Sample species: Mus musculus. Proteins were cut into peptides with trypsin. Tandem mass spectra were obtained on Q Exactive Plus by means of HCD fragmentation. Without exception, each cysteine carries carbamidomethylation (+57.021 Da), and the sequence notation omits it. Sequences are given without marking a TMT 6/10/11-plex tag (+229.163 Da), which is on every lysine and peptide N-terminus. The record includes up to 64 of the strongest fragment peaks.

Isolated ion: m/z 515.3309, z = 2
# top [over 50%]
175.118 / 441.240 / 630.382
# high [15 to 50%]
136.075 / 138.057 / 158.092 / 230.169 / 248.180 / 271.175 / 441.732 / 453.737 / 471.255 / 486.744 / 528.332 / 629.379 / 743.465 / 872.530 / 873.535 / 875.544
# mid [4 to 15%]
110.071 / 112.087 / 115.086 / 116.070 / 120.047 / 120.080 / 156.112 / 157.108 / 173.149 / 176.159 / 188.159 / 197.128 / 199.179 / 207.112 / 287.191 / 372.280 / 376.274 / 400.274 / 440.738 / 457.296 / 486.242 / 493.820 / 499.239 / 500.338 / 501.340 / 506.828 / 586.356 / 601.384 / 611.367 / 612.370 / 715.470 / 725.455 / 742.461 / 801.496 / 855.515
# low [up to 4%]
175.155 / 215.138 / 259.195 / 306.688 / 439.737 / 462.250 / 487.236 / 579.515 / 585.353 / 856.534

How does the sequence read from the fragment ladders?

The precursor at m/z 515.3309, charge 2+, has a neutral mass of 1028.647 Da.

Starting from a proton (1.007), the b series reads from the N-terminus:
b1 287.191: +286.184 = G with the terminal +229.16
b2 400.274: +113.083 = L/I
b3 457.296: +57.022 = G
b4 528.332: +71.036 = A
b5 629.379: +101.047 = T
b6 742.461: +113.082 = L/I
Remainder from the last b ion to MH+ minus water: 269.18 = possibly L/I + R (order not shown)

These steps get as far as GLGATL{269.18}, leaving the gaps open. Read L as L or I.

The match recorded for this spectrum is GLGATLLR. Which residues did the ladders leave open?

LR accounts for the 269.18 gap (calc. 269.185).
The whole peptide comes to 1028.655 Da, against 1028.647 measured.

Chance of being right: 0.99
Assignments: 175.118 is y1, 287.191 is b1, 400.274 is b2, 457.296 is b3, 528.332 is b4, 629.379 is b5, 742.461 is b6, 157.108 is y1-H2O, 158.092 is y1-NH3, 271.175 is y2-NH3, 611.367 is b5-H2O, 259.195 is a1, 372.280 is a2, 500.338 is a4, 601.384 is a5, 112.087 is immonium R-NH3, 230.169 is whole tag